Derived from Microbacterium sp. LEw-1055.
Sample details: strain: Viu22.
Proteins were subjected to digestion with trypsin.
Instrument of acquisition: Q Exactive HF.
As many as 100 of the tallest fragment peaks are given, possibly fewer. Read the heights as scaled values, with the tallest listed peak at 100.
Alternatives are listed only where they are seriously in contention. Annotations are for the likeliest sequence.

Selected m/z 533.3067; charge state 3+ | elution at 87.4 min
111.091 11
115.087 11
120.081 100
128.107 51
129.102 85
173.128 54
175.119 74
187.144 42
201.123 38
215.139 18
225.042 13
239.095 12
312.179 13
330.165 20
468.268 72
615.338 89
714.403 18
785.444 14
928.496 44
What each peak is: y1 at 175.12; y2 at 312.18; y4 at 468.27; y5 at 615.34; y6 at 714.40; y8 at 928.50; b2 at 201.12; b7 at 785.44; a2 at 173.13; internal TL-CO at 187.14; internal TL at 215.14; internal TLD at 330.17; Imm-F at 120.08
ID: VTLDLKDVVFGVHR [firm]
Modified residues: none; Molecular formula: C73H120N20O20; Cleavages seen: 8 of 13; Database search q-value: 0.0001; Order not fixed by the main ion series: V1-T2, L3-K6, G11-V12